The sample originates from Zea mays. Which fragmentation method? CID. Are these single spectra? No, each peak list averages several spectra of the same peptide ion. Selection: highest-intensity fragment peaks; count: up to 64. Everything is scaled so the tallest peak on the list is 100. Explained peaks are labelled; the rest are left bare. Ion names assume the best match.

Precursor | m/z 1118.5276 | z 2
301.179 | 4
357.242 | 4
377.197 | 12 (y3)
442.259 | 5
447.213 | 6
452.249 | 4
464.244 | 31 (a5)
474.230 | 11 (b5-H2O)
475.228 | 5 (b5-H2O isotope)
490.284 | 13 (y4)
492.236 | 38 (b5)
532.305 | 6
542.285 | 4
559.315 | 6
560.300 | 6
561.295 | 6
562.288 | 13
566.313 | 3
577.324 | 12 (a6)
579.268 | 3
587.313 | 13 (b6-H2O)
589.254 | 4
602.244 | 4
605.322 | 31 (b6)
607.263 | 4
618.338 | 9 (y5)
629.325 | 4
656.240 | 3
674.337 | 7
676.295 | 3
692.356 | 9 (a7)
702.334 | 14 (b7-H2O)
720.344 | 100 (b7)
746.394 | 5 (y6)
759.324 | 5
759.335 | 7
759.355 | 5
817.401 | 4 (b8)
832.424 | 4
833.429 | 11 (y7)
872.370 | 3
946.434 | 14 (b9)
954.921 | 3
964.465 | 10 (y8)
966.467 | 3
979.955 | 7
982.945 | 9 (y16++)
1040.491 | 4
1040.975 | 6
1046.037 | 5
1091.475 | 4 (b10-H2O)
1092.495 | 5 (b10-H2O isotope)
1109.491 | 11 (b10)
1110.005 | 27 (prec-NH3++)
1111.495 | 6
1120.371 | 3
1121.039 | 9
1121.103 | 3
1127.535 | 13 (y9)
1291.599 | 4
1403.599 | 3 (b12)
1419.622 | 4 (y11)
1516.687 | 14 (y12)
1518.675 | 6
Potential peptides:
* GTLGYLDPEYYMSQQLTEK, probability 99%
Mods: none
Chemical formula: C100H150N22O34S
Calculated mass: 2235.0406 Da
Share of listed intensity explained: 70%